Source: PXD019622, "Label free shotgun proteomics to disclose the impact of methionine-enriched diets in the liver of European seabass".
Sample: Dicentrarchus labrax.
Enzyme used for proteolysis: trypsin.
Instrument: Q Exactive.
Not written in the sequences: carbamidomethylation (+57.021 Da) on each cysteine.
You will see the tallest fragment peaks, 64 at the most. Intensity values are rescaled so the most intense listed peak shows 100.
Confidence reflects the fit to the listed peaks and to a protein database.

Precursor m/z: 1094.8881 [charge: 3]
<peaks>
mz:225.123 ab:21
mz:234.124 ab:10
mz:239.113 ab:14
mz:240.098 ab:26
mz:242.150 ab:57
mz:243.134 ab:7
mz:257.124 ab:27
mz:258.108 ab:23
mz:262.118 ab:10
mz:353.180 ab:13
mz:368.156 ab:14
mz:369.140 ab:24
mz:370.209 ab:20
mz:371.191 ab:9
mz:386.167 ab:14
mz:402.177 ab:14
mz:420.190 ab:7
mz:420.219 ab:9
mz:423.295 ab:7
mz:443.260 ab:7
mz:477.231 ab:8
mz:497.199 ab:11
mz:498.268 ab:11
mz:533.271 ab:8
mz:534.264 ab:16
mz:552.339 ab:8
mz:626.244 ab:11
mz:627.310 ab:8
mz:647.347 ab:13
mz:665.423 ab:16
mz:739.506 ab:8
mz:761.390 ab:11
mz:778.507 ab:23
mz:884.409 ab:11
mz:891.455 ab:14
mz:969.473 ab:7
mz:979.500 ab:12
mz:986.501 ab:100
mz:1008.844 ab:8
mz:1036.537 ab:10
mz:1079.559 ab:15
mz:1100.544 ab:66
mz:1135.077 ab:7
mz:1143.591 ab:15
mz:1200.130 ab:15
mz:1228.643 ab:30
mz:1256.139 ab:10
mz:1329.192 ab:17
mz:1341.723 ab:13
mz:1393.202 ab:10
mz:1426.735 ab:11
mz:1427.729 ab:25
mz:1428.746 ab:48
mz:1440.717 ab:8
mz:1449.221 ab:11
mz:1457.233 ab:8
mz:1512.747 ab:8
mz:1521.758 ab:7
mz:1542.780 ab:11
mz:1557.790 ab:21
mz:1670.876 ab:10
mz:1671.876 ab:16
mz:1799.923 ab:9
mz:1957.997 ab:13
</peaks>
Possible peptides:
#1 LQQQEQEIQSLSAEIESLKNPQNLNSSAR (confidence 99%)
Modifications: none
Molecular formula: C136H228N42O52
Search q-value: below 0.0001
Taxon: Dicentrarchus labrax
Neutral mass: 3281.642 Da
Fragment ions:
225.12 b2-NH3
240.10 internal QE-H2O
242.15 b2
243.13 internal EI
257.12 internal QQ
258.11 internal QE
353.18 b3-NH3
368.16 internal QQE-H2O
370.21 b3
371.19 internal QEI
386.17 internal QQE
420.22 y4
443.26 internal SLKN
498.27 b4
534.26 y5
627.31 b5
647.35 y6
761.39 y7
884.41 b7
891.46 y16-H2O^2
969.47 y9-NH3
979.50 y18^2
986.50 y9
1079.56 y20^2
1100.54 y10
1135.08 y21-NH3^2
1143.59 y21^2
1200.13 y22^2
1228.64 y11
1256.14 y23-NH3^2
1341.72 y12
1393.20 y25^2
1428.75 y13
1457.23 y26^2
1512.75 y27-NH3^2
1557.79 y14
1670.88 y15
1671.88 y15 M+1
1799.92 y16
1958.00 y18